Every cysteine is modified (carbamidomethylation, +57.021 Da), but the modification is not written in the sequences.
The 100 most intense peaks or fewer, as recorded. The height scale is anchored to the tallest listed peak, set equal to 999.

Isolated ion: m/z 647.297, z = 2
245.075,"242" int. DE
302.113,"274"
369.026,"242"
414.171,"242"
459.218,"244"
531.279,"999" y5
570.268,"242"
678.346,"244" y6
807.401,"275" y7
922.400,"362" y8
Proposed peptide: EELDEFPASEK
Certainty: highly likely
Modified residues: none; Elemental formula: C56H84N12O23; Calculated monoisotopic mass: 1292.5772 Da; Protein: NAD-dependent dihydropyrimidine dehydrogenase subunit PreT (preT, Q8X645); Organism: Escherichia coli; Order not fixed by the main ion series: E1-L3, P7-K11

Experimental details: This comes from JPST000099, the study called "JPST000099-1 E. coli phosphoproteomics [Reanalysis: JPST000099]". Species sampled: Escherichia coli. Recorded for this sample: extract: phosphopeptide enrichment. Cleaved with trypsin. The measurements were made on TripleTOF 5600.